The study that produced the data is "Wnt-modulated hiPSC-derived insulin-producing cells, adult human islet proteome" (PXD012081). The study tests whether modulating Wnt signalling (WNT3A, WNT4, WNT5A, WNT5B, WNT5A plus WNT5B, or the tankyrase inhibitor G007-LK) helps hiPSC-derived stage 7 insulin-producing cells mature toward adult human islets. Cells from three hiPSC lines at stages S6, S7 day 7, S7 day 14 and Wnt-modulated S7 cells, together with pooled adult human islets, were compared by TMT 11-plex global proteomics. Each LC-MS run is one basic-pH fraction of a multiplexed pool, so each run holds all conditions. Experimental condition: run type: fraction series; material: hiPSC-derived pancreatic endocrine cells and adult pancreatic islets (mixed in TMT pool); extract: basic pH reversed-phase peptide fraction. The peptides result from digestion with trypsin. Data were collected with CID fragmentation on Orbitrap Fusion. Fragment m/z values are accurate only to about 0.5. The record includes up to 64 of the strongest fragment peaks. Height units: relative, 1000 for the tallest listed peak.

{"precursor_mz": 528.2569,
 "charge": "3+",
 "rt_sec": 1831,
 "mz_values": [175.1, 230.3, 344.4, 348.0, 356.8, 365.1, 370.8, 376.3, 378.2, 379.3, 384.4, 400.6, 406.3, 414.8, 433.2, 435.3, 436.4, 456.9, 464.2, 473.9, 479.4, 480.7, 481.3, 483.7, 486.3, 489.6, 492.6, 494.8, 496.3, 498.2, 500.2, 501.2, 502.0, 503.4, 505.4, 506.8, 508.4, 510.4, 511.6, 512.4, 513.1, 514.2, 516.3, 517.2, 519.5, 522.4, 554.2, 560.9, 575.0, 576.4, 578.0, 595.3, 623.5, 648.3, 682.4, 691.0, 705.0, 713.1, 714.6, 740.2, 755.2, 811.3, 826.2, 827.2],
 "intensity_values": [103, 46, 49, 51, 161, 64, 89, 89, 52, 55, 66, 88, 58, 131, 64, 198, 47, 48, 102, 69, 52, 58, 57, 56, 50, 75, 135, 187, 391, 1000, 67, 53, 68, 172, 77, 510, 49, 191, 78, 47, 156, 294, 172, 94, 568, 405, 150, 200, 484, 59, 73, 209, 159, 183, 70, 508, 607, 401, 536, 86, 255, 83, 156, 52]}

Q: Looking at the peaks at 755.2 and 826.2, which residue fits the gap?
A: A difference of 71.0 is observed; it matches alanine (A), residue mass 71.0.

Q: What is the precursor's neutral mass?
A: Computed: 1581.749 Da. Method: (m/z − 1.00728) × 3.

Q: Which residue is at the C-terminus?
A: R, arginine.

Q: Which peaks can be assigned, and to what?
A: y1 (175.1); y3 (435.3); y4 (595.3); y5 (755.2); y5++ (378.2); y6 (826.2); y7++ (506.8); b2 (514.2); b4++ (379.3); b5++ (414.8); b6++ (494.8); b7++ (575.0); b8++ (623.5); b9++ (705.0); b2-H2O (496.3); b3-NH3 (554.2); precursor-H2O+++ (522.4); y3 M+1 (436.4); y6 M+1 (827.2)

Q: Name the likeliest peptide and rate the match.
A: (tmt)-RQGWAC(cam)C(cam)PYR
Chance of being right: 99%
Runners-up: none in contention

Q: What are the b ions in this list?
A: b2, b4, b5, b6, b7, b8 and b9.

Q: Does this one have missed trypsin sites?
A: Yes, 1; the enzyme did not cut after R1.

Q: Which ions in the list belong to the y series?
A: y1, y3, y4, y5, y6 and y7.